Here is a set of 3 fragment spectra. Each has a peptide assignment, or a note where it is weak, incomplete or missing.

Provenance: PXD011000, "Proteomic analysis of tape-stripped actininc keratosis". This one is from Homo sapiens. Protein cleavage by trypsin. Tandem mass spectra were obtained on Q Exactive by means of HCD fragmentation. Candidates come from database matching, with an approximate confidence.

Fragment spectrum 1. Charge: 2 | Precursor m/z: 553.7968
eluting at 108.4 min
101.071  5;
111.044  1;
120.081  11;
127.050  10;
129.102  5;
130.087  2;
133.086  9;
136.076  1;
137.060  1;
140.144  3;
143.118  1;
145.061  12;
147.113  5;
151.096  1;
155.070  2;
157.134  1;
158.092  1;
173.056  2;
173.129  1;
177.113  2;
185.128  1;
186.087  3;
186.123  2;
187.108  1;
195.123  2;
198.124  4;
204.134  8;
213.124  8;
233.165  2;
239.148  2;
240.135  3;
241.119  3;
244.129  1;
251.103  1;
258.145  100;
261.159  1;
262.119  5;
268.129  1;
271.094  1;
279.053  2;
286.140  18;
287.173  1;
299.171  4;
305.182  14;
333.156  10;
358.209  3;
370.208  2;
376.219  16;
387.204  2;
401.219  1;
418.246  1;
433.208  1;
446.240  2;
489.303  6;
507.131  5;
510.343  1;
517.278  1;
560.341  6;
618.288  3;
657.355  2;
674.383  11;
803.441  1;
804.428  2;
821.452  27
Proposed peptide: (cam)-DLFNAIATGK
Estimated confidence: 80%
Next best: D(cam)LFNAIATGK - 5%
The peaks do not settle the modification site.
Identified fragments (top candidate):
a2+: 258.145
y8+: 821.452
b2+: 286.140
y4+: 376.219
y3+: 305.182
a1+: 145.061
y7+: 674.383
F immonium: 120.081
internal FNA: 333.156
y2+: 204.134
y6+: 560.341
y5+: 489.303
internal FN: 262.119
y1-H2O+: 129.102
y1+: 147.113
internal NAI: 299.171
b5+: 618.288
y4-H2O+: 358.209
internal NA: 186.087
y1-NH3+: 130.087
b1+: 173.056
internal NAIA: 370.208
y2-H2O+: 186.123
internal LF-CO: 233.165
internal LFNA: 446.240
y8-NH3+: 804.428
y7-NH3+: 657.355
y2-NH3+: 187.108
y3-H2O+: 287.173
b2-H2O+: 268.129
y8-H2O+: 803.441
internal AI-CO: 157.134
internal AI: 185.128
internal NA-CO: 158.092
internal LF: 261.159
b3+: 433.208

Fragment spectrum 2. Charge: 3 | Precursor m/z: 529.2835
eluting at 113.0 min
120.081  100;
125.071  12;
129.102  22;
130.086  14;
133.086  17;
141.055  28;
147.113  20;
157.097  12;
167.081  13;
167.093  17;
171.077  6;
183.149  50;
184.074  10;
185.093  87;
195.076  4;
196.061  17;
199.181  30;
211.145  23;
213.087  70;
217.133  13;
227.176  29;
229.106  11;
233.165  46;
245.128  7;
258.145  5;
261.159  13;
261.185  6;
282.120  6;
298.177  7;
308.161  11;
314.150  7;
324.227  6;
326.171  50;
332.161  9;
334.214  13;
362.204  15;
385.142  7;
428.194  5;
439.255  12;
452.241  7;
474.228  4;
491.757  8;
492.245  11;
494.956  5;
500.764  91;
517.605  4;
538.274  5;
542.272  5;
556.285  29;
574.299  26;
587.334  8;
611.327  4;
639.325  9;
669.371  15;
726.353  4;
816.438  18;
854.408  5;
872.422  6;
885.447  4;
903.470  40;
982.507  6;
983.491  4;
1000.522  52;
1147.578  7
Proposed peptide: DPILFPSFIH(cam)SQK
Estimated confidence: 90%
Identified fragments:
F immonium: 120.081
y8++: 500.764
a2+: 185.093
b2+: 213.087
y8+: 1000.522
internal PI-CO: 183.149
b3+: 326.171
internal LF-CO: 233.165
y7+: 903.470
internal IL-CO: 199.181
internal IL: 227.176
y4+: 556.285
y9++: 574.299
internal PI: 211.145
y1-H2O+: 129.102
y1+: 147.113
y6+: 816.438
y5+: 669.371
y3+: 362.204
y1-NH3+: 130.086
internal FP-CO: 217.133
internal LF: 261.159
b4+: 439.255
b3-H2O+: 308.161
internal FPS: 332.161
internal PSFIH(cam): 639.325
y8-H2O++: 491.757
y7++: 452.241
internal FP: 245.128
internal FPS-H2O: 314.150
a3+: 298.177
internal PIL: 324.227
internal H(cam)S: 282.120
y8-H2O+: 982.507
internal SFIH(cam): 542.272
y4-H2O+: 538.274
y2-NH3+: 258.145
y8-NH3+: 983.491
internal PSFIH(cam)S: 726.353
b2-H2O+: 195.076

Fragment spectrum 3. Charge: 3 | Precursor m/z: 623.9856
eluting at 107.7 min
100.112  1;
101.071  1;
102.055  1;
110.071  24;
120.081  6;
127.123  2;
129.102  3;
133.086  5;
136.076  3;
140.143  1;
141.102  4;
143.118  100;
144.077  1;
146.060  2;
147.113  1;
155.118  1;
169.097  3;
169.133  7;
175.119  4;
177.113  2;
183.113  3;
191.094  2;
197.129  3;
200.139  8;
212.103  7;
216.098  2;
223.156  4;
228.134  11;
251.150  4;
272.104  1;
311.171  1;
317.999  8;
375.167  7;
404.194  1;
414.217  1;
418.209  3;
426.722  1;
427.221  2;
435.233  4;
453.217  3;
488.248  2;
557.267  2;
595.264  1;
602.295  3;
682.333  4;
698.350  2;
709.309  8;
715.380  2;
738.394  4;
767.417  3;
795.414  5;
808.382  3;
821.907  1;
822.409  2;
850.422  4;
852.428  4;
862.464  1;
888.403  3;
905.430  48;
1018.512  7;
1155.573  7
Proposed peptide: (cam)-LGPNYLHIPVNC(cam)PYR
Estimated confidence: 85%
Identified fragments:
a1+: 143.118
y7+: 905.430
H immonium: 110.071
b2+: 228.134
a2+: 200.139
y5+: 709.309
internal PNY: 375.167
y9+: 1155.573
internal PV-CO: 169.133
internal PN: 212.103
y8+: 1018.512
internal LH-CO: 223.156
internal LH: 251.150
y3+: 435.233
b7+: 852.428
y14++: 850.422
internal PNYLHI: 738.394
y1+: 175.119
internal PV: 197.129
b5+: 602.295
y7++: 453.217
y3-NH3+: 418.209
y7-NH3+: 888.403
y6+: 808.382
Y immonium: 136.076
y13++ M+1: 822.409
b6-NH3+: 698.350
internal PNYL: 488.248
b6+: 715.380
y13++: 821.907
y4+: 595.264
b7++: 426.722
internal PVN: 311.171
internal YLH: 414.217